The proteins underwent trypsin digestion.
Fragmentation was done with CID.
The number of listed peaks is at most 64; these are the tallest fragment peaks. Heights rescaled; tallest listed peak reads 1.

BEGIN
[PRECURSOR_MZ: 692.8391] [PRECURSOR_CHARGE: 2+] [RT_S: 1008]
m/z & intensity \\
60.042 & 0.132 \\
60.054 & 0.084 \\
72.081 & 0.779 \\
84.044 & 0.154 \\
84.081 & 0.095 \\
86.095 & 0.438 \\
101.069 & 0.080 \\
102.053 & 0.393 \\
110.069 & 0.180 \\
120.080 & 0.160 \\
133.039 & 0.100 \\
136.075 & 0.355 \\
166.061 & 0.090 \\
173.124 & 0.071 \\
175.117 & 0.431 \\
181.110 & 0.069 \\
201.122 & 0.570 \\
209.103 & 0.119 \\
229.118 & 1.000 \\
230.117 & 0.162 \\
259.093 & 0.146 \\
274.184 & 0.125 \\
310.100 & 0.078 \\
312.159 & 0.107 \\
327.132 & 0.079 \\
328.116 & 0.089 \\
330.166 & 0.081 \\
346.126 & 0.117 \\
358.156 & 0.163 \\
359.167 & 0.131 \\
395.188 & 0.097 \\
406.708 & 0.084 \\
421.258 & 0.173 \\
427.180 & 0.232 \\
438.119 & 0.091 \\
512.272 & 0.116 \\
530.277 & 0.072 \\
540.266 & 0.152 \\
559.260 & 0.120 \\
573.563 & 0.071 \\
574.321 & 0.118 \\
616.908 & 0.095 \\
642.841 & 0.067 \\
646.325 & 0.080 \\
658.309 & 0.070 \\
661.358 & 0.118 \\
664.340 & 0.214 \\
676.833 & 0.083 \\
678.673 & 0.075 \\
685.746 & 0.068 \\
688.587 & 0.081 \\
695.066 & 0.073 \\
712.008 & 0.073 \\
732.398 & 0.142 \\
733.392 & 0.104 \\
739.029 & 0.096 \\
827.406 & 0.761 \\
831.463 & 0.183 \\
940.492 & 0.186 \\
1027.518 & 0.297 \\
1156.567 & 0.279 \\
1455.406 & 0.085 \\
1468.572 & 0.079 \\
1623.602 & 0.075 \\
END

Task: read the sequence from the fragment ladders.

Neutral precursor mass: 1383.664 Da, from m/z 692.8391 at charge 2+.

Series: y; read from: C-terminus; start: water plus a proton (19.018):
y1 175.117: +156.099 = R
y2 274.184: +99.067 = V
y3 421.258: +147.074 = F
y5 664.340: +243.082 = a gap, perhaps D + Q, or E + N, or G + W
y6 827.406: +163.066 = Y
y7 940.492: +113.086 = L/I
y8 1027.518: +87.026 = S
y9 1156.567: +129.049 = E
Taking the last y ion from MH+ leaves 228.10 = a gap, perhaps D + L/I, or E + V, or M + P, or N + N

b ladder, read from the N-terminal end, beginning with a proton (1.007):
b2 229.118: +228.111 = a gap, perhaps D + L/I, or E + V, or M + P
b3 358.156: +129.038 = E

Combined: [228.111]ESLY[243.082]FVR. These steps give only the mass of each gap. L stands for leucine or isoleucine, which have the same mass.

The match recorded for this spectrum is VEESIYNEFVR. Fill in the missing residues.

VE weighs 228.111, for the gap of 228.111.
NE weighs 243.086, for the gap of 243.082.
Peptide mass: 1383.667 Da (calculated).

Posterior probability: 99%
Annotation:
175.117: y1
274.184: y2
421.258: y3
664.340: y5
827.406: y6
940.492: y7
1027.518: y8
1156.567: y9
229.118: b2
358.156: b3
646.325: y5-H2O
427.180: b4-H2O
540.266: b5-H2O
201.122: a2
330.166: a3
259.093: int(EE)
328.116: int(EES-H2O)
346.126: int(EES)
72.081: immonium V
84.044: immonium E-H2O
86.095: immonium L/I
120.080: immonium F
136.075: immonium Y